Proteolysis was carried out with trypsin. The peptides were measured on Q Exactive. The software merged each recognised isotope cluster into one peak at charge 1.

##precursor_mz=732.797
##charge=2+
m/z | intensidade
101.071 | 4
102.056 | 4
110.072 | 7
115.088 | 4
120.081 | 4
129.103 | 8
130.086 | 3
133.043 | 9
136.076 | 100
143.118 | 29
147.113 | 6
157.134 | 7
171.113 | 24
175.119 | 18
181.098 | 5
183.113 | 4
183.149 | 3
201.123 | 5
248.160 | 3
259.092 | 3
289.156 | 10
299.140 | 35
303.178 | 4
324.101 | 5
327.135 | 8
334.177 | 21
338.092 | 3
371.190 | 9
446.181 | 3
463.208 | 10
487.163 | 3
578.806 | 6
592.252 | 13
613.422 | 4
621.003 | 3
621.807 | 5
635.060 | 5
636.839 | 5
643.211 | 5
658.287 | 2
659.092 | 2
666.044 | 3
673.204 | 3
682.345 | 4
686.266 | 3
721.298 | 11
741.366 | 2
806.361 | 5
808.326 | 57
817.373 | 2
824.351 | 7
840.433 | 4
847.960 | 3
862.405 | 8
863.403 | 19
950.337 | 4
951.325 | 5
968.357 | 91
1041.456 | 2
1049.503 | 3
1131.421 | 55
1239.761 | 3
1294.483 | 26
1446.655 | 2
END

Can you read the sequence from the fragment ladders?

The precursor at m/z 732.797 with charge 2+ has a neutral mass of 1463.579 Da.

From a start of water plus a proton (19.018), the y ions read from the C-terminal end:
y1 175.119: +156.101 = R
y2 303.178: +128.059 = Q
y3 463.208: +160.030 = C(+57.02)
y4 592.252: +129.044 = E
y5 721.298: +129.046 = E
y6 808.326: +87.028 = S
y7 968.357: +160.031 = C(+57.02)
y8 1131.421: +163.064 = Y
y9 1294.483: +163.062 = Y
MH+ exceeds the last y ion by 170.10, corresponding to a gap that could be A + V, or G + L/I

b ladder, read from the N-terminal end, beginning with a proton (1.007):
b2 171.113: +170.106 = a gap that could be A + V, or G + L/I
b3 334.177: +163.064 = Y

These steps get as far as [gap 170.106]YYC(cam)SEEC(cam)QR, leaving the gaps open.

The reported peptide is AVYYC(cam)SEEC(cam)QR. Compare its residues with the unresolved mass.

- AV: calculated 170.106, observed 170.106
Total: 1463.581 Da calculated, 1463.579 Da from the precursor.

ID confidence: 99%
Annotation:
175.119  y1
303.178  y2
463.208  y3
592.252  y4
721.298  y5
808.326  y6
968.357  y7
1131.421  y8
1294.483  y9
171.113  b2
334.177  b3
446.181  y3-17
951.325  y7-17
143.118  a2
259.092  EE internal
299.140  YY-28 internal
324.101  YC(cam) internal
327.135  YY internal
487.163  YYC(cam) internal
101.071  imm(Q)
102.056  imm(E)
133.043  imm(C(cam))
136.076  imm(Y)